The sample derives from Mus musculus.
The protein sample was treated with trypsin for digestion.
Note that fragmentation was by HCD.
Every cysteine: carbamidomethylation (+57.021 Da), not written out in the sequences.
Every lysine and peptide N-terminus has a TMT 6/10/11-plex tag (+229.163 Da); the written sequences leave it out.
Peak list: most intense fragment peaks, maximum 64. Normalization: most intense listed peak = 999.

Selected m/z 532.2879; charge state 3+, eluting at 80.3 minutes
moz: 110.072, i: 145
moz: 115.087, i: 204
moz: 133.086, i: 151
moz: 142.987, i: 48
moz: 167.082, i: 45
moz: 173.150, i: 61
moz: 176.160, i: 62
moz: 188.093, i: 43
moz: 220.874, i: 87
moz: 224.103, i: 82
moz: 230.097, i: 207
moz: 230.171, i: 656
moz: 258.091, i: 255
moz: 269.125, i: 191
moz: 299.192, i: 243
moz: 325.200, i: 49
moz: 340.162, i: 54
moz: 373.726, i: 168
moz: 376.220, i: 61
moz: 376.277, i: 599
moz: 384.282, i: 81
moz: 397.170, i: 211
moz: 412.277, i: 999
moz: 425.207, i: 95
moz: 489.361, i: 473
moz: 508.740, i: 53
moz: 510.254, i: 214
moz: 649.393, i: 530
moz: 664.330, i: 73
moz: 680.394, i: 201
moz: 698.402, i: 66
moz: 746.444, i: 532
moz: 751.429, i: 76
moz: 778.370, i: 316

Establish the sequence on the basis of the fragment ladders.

A precursor at m/z 532.2879 with charge 3+ means a neutral mass of 1593.842 Da.

y ladder, read from the C-terminal end, beginning with water plus a proton (19.018):
y1 376.277: +357.259 = K(+229.16)
y2 489.361: +113.084 = L/I
y3 649.393: +160.032 = C(+57.02)
y4 746.444: +97.051 = P
The last y ion falls 848.41 short of MH+, which corresponds to an unread stretch

b series, read from the N-terminus, starting from a proton (1.007):
b1 397.170: +396.163 = S(+79.97) with the terminal +229.16
b2 510.254: +113.084 = L/I
b4 664.330: +154.076 = possibly G + P (order not shown)
b5 778.370: +114.040 = N

b 778.370 plus y 746.444 differs from the neutral mass plus two protons by 71.04 = A

The steps fix S(+79.97)L[154.076]NAPCLK, where a mass stands for residues that they leave open. Mass does not tell L from I, so L stands for either.

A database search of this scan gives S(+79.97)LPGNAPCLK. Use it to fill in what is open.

PG accounts for the 154.076 gap (calc. 154.074).
The whole peptide comes to 1593.836 Da, against 1593.842 measured.

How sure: 99%
Fragment annotation:
m/z 376.277: y1 +K
m/z 489.361: y2 +L
m/z 649.393: y3 +C
m/z 325.200: y3 2+
m/z 746.444: y4 +P
m/z 373.726: y4 2+
m/z 397.170: b1 +S(+79.97)
m/z 510.254: b2 +L
m/z 664.330: b4 +PG
m/z 778.370: b5 +N
m/z 412.277: b2-H3PO4
m/z 680.394: b5-H3PO4
m/z 751.429: b6-H3PO4
m/z 230.097: int PC-CO
m/z 258.091: int PC
m/z 269.125: int PGN
m/z 340.162: int PGNA
m/z 230.171: cleaved tag